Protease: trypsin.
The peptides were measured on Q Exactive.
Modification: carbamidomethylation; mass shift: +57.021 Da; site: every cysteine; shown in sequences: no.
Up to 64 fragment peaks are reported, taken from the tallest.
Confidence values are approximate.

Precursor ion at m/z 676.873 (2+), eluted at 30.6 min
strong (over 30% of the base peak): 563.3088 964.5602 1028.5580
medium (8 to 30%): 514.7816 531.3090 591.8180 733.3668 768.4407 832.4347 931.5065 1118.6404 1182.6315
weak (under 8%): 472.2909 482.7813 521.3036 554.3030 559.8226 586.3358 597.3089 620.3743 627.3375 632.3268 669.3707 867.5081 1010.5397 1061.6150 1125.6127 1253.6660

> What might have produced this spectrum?
VAGPPVVM(+15.99)NPISR, probability 0.99

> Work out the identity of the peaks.
y4 = 472.2909, y5 = 586.3358, y6 = 733.3668, y7 = 832.4347, y8 = 931.5065, y9 = 1028.5580, y9^2 = 514.7816, y10 = 1125.6127, y10^2 = 563.3088, y11 = 1182.6315, y11^2 = 591.8180, y12 = 1253.6660, y12^2 = 627.3375, b6 = 521.3036, b7 = 620.3743, y6-64 = 669.3707, y7-64 = 768.4407, y8-64 = 867.5081, y9-64 = 964.5602, y9-18 = 1010.5397, y9-64^2 = 482.7813, y10-64 = 1061.6150, y10-64^2 = 531.3090, y10-18^2 = 554.3030, y11-64^2 = 559.8226

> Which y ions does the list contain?
y4, y5, y6, y7, y8, y9, y10, y11 and y12.

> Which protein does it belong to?
Uncharacterized protein (AN1_LOCUS16857, A0A5S9XP14), residues 61 to 73; it is shared, with other genes numbering 1.

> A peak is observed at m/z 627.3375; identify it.
The annotation at m/z 627.3375 is y12^2, which stands for the last 12 residues (AGPPVVMNPISR), charge 2+.